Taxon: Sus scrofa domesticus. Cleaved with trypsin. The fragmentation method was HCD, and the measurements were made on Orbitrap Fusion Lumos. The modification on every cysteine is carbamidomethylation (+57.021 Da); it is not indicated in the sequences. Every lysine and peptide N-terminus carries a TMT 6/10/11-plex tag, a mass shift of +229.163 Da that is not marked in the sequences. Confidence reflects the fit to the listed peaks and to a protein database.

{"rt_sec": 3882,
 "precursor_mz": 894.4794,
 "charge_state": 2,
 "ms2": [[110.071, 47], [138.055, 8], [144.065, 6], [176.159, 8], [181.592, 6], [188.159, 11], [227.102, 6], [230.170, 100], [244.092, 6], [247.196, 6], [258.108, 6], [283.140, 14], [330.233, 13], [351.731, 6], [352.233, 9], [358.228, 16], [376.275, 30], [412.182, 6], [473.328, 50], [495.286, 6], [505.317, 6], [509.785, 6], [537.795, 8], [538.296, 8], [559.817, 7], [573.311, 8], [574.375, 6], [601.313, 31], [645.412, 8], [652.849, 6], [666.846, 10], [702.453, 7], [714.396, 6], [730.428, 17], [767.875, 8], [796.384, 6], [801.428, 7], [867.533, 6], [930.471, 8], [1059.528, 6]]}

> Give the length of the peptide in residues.
11 residues.

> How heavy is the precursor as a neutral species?
Taking the proton mass 1.00728 off the m/z and then multiplying by 2 gives 1786.944 Da.

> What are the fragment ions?
y_1: 376.275
y_2: 505.317
y_4: 730.428
b_1: 358.228
b_3: 601.313
b_4: 714.396
b_5: 801.428
b_6: 930.471
a_1: 330.233
tag ion: 230.170

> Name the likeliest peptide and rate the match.
QQDLSEQPQEK
Estimated confidence: 0.99
Alternatives: -

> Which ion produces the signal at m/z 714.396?
The ion b_4 accounts for m/z 714.396: the first 4 residues (QQDL), charge 1+.

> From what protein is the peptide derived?
Supervillin (SVIL, A0A8D1RTJ4), residues 1095 to 1105 (not unique: other genes encoding it, 9).

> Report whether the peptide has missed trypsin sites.
Zero missed sites.